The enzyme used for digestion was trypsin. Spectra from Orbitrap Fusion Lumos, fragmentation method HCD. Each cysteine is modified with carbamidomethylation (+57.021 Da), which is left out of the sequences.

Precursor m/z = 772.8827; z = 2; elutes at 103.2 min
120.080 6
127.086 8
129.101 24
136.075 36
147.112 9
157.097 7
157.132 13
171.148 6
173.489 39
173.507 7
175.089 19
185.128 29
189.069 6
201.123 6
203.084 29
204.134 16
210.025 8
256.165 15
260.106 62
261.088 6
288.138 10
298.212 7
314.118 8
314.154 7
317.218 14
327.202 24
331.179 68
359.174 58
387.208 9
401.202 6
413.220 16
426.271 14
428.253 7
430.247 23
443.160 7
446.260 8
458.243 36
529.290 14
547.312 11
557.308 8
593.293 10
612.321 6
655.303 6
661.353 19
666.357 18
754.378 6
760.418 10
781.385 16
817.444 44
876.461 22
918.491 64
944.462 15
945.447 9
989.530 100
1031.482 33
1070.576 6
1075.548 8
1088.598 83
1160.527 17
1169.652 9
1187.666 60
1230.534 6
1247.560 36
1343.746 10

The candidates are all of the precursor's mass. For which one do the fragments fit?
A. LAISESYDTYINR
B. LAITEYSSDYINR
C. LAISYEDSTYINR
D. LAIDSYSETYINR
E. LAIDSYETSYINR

Option A.

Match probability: 99%
Interpreted peaks:
1247.56	y_10
136.08	Imm-Y
1031.48	y_8
185.13	b_2
666.36	y_5
1160.53	y_9
781.39	y_6
944.46	y_7
157.13	a_2
298.21	b_3
1230.53	y_10-NH3
Probable second peptide in the scan: AMGVVVATGVNTEIGK, 2+, precursor 773.42. Ions: y_1 147.11, b_2 203.08, y_2 204.13, b_3 260.11, y_3 317.22, b_4 359.17, y_4 446.26, b_5 458.24, y_5 547.31, y_6 661.35, y_7 760.42, y_8 817.44, y_9 918.49, y_10 989.53, y_11 1088.60, y_12 1187.67